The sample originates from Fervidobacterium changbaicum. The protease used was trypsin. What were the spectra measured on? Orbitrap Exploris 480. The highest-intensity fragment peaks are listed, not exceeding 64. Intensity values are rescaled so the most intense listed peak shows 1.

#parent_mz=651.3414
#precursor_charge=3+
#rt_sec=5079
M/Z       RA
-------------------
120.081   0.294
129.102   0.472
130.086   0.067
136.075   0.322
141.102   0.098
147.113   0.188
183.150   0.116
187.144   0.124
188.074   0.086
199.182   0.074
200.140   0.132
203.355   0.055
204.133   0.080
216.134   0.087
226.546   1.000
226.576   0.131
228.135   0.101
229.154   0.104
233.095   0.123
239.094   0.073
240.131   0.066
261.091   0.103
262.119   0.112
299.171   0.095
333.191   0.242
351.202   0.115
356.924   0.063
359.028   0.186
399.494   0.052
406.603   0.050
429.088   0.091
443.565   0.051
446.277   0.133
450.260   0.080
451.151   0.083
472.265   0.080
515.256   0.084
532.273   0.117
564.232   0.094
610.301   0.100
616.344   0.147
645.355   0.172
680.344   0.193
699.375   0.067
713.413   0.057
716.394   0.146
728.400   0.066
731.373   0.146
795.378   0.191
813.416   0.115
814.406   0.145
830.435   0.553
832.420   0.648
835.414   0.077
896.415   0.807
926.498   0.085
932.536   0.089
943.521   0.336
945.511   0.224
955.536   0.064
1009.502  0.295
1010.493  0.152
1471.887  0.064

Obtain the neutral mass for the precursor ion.
It is 1951.002 Da, since (m/z − 1.00728) × 3 gives that value.

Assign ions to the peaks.
129.102 (y1-H2O), 130.086 (y1-NH3), 147.113 (y1), 216.134 (b2), 299.171 (b3-H2O), 333.191 (y2), 446.277 (y3), 451.151 (int. TDSM[Oxidation]), 472.265 (b9^2), 532.273 (b5), 610.301 (y10-NH3^2), 616.344 (y5-CH4SO), 645.355 (b6), 680.344 (y5), 716.394 (b7), 731.373 (y6-CH4SO), 795.378 (y6), 813.416 (b8-NH3), 830.435 (b8), 832.420 (y7-CH4SO), 896.415 (y7), 926.498 (b9-NH3), 943.521 (b9), 945.511 (y8-CH4SO), 1009.502 (y8)

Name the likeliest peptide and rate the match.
{"SKTTNLANLITDSM[Oxidation]LWK": 0.99}

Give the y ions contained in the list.
y1, y2, y3, y5, y6, y7 and y8.